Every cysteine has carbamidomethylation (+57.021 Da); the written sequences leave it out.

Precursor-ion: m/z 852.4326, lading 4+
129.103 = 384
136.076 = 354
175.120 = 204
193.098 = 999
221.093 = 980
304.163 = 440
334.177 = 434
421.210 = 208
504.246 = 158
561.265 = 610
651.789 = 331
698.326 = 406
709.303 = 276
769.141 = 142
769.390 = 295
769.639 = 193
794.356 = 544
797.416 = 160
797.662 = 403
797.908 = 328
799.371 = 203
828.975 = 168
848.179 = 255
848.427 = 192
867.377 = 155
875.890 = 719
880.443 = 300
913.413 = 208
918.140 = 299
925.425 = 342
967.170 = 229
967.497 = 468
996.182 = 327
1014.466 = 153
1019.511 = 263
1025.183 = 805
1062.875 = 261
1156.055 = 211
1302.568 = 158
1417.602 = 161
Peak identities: y1 +R = 175.120 | y2 +E = 304.163 | y4 +AE = 504.246 | y5 +G = 561.265 | y6 +H = 698.326 | y7 +T = 799.371 | y8 +N = 913.413 | y9 +T = 1014.466 | y12 +SSN = 1302.568 | y12++ = 651.789 | y13 +D = 1417.602 | y13++ = 709.303 | y15++ +GI = 794.356 | y16++ +Y = 875.890 | y17++ +V = 925.425 | y21++ = 1156.055 | y24+++ +SLK = 880.443 | y25+++ +L = 918.140 | y26+++ +F = 967.170 | y27+++ +S = 996.182 | y28+++ +S = 1025.183 | y28++++ = 769.141 | y29+++ +L = 1062.875 | y29++++ = 797.416 | b2 +GY = 221.093 | b3 +L = 334.177 | b4 +S = 421.210 | b15++ = 828.975 | y16-NH3++ = 867.377 | a2 = 193.098 | prec-NH3++++ = 848.179 | Y immonium = 136.076 | y28++++ iso1 = 769.390 | y28++++ iso2 = 769.639 | y29++++ iso1 = 797.662 | y29++++ iso2 = 797.908 | prec-NH3++++ iso1 = 848.427 | y26+++ iso1 = 967.497
Peptide call: GYLSSFLSLKYGLKVYGIDSSNTNTHGAEER [near certain]
Mods: none | Elemental formula: C151H232N40O50 | Cleavages seen: 20 of 30 | From protein: Probable methyltransferase-like protein 25 (METTL25, Q8N6Q8) | Residues: 186-216

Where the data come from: Sampled organism(s): Homo sapiens. Protein cleavage by trypsin. Precursor fragmentation: HCD.